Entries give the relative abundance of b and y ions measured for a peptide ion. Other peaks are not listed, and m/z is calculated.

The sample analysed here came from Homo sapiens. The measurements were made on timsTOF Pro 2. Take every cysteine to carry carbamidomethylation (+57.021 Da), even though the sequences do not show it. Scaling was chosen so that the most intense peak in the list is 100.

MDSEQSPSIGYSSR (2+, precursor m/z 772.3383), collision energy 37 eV
"334.107","61.1" [b3]
"349.183","31.7" [y3]
"569.268","38.3" [y5]
"591.208","38.9" [b5]
"678.240","100.0" [b6]
"769.384","55.6" [y7]
"775.293","71.7" [b7]
"866.437","40.6" [y8]
"953.469","46.7" [y9]
"1412.629","17.2" [y13]

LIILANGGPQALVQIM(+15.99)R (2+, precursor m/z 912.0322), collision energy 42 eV
"227.175","40.7" [b2]
"322.154","5.4" [y2]
"340.259","88.4" [b3]
"453.344","85.1" [b4]
"524.381","39.0" [b5]
"563.297","41.1" [y4]
"638.424","54.0" [b6]
"662.365","69.7" [y5]
"695.445","54.3" [b7]
"752.466","45.7" [b8]
"775.449","100.0" [y6]
"846.487","27.8" [y7]
"974.545","34.0" [y8]
"977.578","27.4" [b10]
"1048.615","36.9" [b11]
"1071.598","41.1" [y9]
"1128.619","21.6" [y10]
"1161.699","32.4" [b12]
"1185.641","51.9" [y11]
"1260.767","15.4" [b13]
"1299.684","38.6" [y12]
"1370.721","24.1" [y13]
"1388.826","32.4" [b14]
"1596.889","10.4" [y15]

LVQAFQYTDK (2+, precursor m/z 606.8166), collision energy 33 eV
"341.218","46.1" [b3]
"363.187","19.5" [y3]
"412.255","52.9" [b4]
"526.251","36.4" [y4]
"559.324","45.1" [b5]
"654.309","38.7" [y5]
"801.378","100.0" [y6]
"850.446","12.1" [b7]
"872.415","64.3" [y7]
"951.493","3.0" [b8]
"1000.473","65.3" [y8]
"1099.542","20.2" [y9]

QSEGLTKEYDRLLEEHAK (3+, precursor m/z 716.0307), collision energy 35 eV
"355.209","66.3" [y3]
"402.162","60.6" [b4]
"484.251","89.2" [y4]
"613.294","5.1" [y5]
"637.330","85.7" [y10^2]
"710.857","25.1" [b12^2]
"726.378","49.1" [y6]
"765.899","100.0" [y12^2]
"816.423","56.0" [y13^2]
"839.462","52.6" [y7]
"872.965","78.3" [y14^2]
"896.442","52.6" [b15^2]
"901.476","66.3" [y15^2]
"964.971","58.8" [b16^2]
"965.997","66.8" [y16^2]
"1009.513","65.7" [y17^2]
"1036.495","44.0" [b9]
"1151.521","40.6" [b10]

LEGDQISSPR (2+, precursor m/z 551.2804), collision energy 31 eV
"272.172","52.7" [y2]
"415.182","50.9" [b4]
"446.236","67.9" [y4]
"543.241","44.9" [b5]
"559.320","61.5" [y5]
"656.325","48.6" [b6]
"687.378","100.0" [y6]
"743.357","32.6" [b7]
"802.405","40.8" [y7]
"859.427","73.4" [y8]
"988.469","26.6" [y9]

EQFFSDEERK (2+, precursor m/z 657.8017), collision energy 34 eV
"561.299","100.0" [y4]
"676.326","35.8" [y5]
"763.358","41.2" [y6]
"910.427","36.4" [y7]
"1057.495","27.9" [y8]